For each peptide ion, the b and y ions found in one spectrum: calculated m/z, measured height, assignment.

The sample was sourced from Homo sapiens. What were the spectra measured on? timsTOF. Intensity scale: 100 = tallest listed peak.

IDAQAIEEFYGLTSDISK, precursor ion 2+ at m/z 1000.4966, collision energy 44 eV
229.118 83 b2
300.155 38 b3
428.214 59 b4
462.256 25 y4
499.251 80 b5
549.288 98 y5
612.335 56 b6
650.336 98 y6
741.378 75 b7
763.420 63 y7
820.441 100 y8
870.420 75 b8
983.504 33 y9
1017.489 33 b9
1130.573 38 y10
1180.552 26 b10
1237.573 39 b11
1259.615 41 y11
1388.658 51 y12
1501.742 48 y13
1572.779 48 y14
1653.764 44 b15

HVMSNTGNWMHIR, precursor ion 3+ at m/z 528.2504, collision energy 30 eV
237.135 27 b2
278.655 47 y4++
288.203 35 y2
335.652 39 b6++
368.175 12 b3
371.694 39 y5++
421.185 34 b8++
425.262 100 y3
428.716 37 y6++
455.207 29 b4
457.227 41 y7++
507.751 32 y8++
514.224 33 b9++
556.302 29 y4
569.250 9 b5
579.745 26 b10++
608.288 28 y10++
670.298 18 b6
673.808 14 y11++
704.816 28 b12++
723.342 12 y12++
727.319 20 b7
742.382 45 y5
841.362 33 b8
856.425 38 y6
913.446 18 y7
1014.494 14 y8
1027.441 16 b9
1128.537 16 y9
1158.482 22 b10
1215.569 13 y10
1346.609 11 y11

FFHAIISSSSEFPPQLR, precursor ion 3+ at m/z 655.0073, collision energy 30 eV
487.259 40 y8++
495.756 91 b9++
513.314 42 y4
539.272 32 b10++
610.367 49 y5
616.324 31 b5
757.436 40 y6
766.409 66 y14++
816.440 100 b7
886.478 34 y7
908.473 53 y16++
973.510 23 y8
990.504 48 b9

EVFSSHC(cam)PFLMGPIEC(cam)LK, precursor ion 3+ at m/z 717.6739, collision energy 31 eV
331.681 32 y5++
376.187 47 b3
380.207 54 y6++
408.718 64 y7++
420.228 10 y3
463.219 16 b4
472.700 29 b8++
474.238 40 y8++
530.780 25 y9++
546.234 17 b9++
549.270 18 y4
602.776 73 b10++
662.354 25 y5
668.297 9 b11++
687.310 23 b6
696.807 18 b12++
732.856 8 y12++
759.407 100 y6
816.428 43 y7
844.901 15 y14++
847.340 33 b7
888.418 49 y15++
946.412 18 b16++
947.469 67 y8
961.952 69 y16++
1011.486 50 y17++
1060.553 17 y9
1091.462 69 b9
1204.546 22 b10
1304.674 14 y11
1335.586 17 b11
1392.608 15 b12

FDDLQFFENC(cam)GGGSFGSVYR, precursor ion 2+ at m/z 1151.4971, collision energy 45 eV
338.182 44 y2
378.130 55 b3
437.251 50 y3
491.214 42 b4
524.283 27 y4
581.304 73 y5
619.272 100 b5
728.373 38 y6
766.341 88 b6
815.405 32 y7
872.426 28 y8
913.409 41 b7
929.448 81 y9
986.469 41 y10
1042.452 21 b8
1146.500 65 y11
1156.495 22 b9
1260.543 42 y12
1316.525 38 b10
1373.547 42 b11
1389.585 39 y13
1430.568 25 b12
1536.654 42 y14
1683.722 18 y15

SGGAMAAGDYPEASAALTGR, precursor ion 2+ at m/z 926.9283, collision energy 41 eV
273.119 91 b4
333.188 31 y3
404.160 65 b5
446.272 27 y4
475.197 82 b6
517.309 25 y5
546.234 100 b7
588.346 35 y6
603.255 32 b8
675.378 31 y7
718.282 80 b9
746.416 30 y8
875.458 57 y9
881.346 30 b10
972.511 37 y10
1135.574 68 y11
1250.601 34 y12
1307.623 28 y13
1378.660 37 y14
1407.584 32 b16

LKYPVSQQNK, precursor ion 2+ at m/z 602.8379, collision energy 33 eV
242.186 29 b2
389.214 29 y3
405.250 33 b3
517.273 23 y4
604.305 37 y5
703.373 17 y6
800.426 100 y7
963.489 23 y8
1091.584 28 y9